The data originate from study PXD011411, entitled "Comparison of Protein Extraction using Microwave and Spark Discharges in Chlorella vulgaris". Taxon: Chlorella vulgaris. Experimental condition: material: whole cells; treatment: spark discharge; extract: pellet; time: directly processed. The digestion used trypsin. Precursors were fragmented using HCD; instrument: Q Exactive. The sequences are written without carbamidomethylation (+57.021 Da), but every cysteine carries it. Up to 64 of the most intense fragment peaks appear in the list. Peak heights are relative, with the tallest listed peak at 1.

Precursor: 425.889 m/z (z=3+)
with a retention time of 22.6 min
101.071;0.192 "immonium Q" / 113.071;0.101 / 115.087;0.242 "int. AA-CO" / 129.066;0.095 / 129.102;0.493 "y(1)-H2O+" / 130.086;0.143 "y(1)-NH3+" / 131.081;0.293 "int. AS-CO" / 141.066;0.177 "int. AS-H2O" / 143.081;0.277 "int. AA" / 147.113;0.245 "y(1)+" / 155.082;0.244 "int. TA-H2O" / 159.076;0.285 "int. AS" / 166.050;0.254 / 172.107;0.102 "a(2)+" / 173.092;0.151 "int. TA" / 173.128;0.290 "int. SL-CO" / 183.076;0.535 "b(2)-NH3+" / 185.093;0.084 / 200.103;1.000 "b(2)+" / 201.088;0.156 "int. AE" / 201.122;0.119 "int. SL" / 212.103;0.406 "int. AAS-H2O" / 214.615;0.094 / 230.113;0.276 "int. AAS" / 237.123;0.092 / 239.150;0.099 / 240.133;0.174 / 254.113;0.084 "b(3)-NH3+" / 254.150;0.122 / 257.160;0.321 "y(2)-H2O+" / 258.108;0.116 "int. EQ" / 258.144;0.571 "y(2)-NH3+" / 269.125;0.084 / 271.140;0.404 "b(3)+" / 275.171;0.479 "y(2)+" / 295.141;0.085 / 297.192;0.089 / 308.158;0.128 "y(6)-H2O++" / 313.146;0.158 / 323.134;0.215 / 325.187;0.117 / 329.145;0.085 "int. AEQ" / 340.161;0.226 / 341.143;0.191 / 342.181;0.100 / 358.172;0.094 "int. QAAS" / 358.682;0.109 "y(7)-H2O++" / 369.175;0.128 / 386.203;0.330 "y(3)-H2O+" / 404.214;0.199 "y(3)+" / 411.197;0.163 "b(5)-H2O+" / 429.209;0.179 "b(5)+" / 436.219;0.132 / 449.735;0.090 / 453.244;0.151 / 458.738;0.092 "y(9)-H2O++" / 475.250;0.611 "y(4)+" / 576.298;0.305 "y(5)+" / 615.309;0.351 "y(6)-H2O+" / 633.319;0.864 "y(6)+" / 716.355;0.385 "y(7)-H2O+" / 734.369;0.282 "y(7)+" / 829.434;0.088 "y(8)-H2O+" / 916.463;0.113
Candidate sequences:
#1 AQAASLTGTAEQK - very high, 99%
Elemental formula: C52H90N16O21
Monoisotopic mass: 1274.6466 Da
Matched intensity: 80%